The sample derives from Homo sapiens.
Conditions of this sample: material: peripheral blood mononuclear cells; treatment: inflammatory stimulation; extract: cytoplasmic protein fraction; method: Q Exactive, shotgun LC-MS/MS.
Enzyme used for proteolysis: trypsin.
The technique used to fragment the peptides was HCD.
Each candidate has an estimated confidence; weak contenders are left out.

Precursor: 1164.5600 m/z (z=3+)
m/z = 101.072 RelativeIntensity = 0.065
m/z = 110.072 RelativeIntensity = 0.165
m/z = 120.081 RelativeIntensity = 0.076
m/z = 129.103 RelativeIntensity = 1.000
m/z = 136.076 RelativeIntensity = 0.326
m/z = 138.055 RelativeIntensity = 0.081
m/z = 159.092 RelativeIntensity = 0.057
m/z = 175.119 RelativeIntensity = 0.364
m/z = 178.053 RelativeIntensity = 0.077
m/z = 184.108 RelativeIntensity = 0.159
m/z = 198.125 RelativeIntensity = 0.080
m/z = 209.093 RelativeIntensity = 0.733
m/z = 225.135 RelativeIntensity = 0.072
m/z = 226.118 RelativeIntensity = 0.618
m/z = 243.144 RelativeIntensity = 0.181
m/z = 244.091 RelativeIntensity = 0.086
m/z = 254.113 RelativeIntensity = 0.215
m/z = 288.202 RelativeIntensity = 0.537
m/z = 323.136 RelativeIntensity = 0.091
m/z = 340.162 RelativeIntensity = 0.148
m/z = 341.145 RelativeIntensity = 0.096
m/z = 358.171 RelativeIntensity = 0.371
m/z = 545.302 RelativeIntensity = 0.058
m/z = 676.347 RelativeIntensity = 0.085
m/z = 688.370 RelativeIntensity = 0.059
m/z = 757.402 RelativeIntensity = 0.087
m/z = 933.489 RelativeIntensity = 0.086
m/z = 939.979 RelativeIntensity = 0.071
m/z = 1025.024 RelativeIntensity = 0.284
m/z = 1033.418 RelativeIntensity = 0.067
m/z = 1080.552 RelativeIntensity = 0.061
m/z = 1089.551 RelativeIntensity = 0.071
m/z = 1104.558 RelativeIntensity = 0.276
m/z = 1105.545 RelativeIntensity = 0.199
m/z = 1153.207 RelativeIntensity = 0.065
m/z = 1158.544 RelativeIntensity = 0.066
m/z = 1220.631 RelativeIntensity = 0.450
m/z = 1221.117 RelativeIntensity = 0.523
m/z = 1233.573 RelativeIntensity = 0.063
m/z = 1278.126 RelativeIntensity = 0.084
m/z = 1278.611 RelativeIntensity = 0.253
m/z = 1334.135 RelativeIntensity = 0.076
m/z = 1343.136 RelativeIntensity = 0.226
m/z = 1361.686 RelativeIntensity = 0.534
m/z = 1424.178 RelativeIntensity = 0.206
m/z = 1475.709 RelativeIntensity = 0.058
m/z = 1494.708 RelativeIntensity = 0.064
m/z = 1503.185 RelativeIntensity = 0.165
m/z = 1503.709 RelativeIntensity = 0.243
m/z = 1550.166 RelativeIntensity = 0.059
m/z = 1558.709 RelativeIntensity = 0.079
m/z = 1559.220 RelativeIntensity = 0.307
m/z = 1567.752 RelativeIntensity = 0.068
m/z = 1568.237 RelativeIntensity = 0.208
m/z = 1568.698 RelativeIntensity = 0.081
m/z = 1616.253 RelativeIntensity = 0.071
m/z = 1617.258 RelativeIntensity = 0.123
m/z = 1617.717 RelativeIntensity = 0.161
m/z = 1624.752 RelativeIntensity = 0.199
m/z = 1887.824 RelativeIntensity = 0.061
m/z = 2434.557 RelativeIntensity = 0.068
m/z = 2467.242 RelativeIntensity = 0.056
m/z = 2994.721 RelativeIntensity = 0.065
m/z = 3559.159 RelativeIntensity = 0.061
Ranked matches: {"NKDQGTYEDYVEGLRVFDKEGNGTVMGAEIR with an M+1 precursor": "90%"}
Mods: none
Elemental formula: C149H232N42O53S
Bond coverage: 16 of 30
From protein: Myosin light polypeptide 6 (MYL6, P60660)
Location: 80-110
Measured neutral mass: 3490.658 Da (M+1 peak)
Assigned peaks: 226.118 -> b2-NH3, 288.202 -> y2, 1361.686 -> y13, 1220.631 -> y22²⁺, 358.171 -> b3, 175.119 -> y1, 136.076 -> imm. Y, 1559.220 -> y28-NH3²⁺+i, 1025.024 -> y19²⁺, 1104.558 -> y11, 1424.178 -> y25²⁺, 1624.752 -> y29²⁺, 243.144 -> b2, 340.162 -> b3-H2O, 341.145 -> b3-NH3, 757.402 -> y7-H2O, 244.091 -> int. DQ, 933.489 -> y9, 676.347 -> y6, 1278.126 -> y23²⁺, 1558.709 -> y28-NH3²⁺, 1334.135 -> y24-NH3²⁺, 120.081 -> imm. F, 225.135 -> b2-H2O, 1616.253 -> y29-NH3²⁺, 939.979 -> y17²⁺, 1089.551 -> y20²⁺, 1033.418 -> b9-H2O, 1158.544 -> p-NH3³⁺, 101.072 -> imm. Q, 1494.708 -> y27-NH3²⁺, 1233.573 -> y12, 1080.552 -> y20-H2O²⁺, 545.302 -> y5